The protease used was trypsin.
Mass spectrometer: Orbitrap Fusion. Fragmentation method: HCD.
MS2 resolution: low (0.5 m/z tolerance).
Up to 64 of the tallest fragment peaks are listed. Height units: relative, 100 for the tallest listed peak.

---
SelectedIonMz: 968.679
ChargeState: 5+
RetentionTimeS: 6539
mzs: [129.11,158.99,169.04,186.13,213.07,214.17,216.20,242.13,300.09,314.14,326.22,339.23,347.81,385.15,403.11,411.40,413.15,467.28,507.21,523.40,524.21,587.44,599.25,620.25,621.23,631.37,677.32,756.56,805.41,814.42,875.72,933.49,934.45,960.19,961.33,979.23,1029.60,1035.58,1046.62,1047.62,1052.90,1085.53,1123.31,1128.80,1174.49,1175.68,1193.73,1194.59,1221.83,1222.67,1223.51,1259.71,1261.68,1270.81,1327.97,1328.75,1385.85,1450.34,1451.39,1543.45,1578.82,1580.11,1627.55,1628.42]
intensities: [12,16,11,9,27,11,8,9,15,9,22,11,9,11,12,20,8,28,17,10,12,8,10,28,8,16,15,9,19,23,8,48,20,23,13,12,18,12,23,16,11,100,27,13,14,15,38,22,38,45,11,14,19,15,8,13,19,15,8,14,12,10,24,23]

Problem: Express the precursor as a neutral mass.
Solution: 4838.359 Da, from (m/z − 1.00728) × 5.

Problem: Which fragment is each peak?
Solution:
129.11 y1-H2O
158.99 imm(W)
242.13 y2-H2O
339.23 b6^2
403.11 b7^2
467.28 b8^2
507.21 b4
587.44 y5
620.25 b5
621.23 b5 13C
631.37 b11^2
677.32 b6
805.41 b7
933.49 b8
934.45 b8 13C
979.23 y15^2
1029.60 b9-NH3 or y24^3
1035.58 b18^2 or y16^2
1046.62 b9
1047.62 b9 13C
1052.90 y25^3
1085.53 y26^3
1174.49 b10
1193.73 y29^3
1221.83 y19^2
1222.67 y30^3
1261.68 b11
1385.85 y22^2 or b24^2
1450.34 y23^2
1543.45 y24^2
1578.82 y25^2
1627.55 y26^2

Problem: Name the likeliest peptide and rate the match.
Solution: HLQQLGQQIQSPDLPAWEDNVGEWIEEMKEEWRHDVEVLK
Confidence: confident

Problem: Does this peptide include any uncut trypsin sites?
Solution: Missed after K29 and R33; count 2.

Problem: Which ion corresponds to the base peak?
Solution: Peak m/z 1085.53 -> y26^3: the last 26 residues (PAWEDNVGEWIEEMKEEWRHDVEVLK), charge 3+.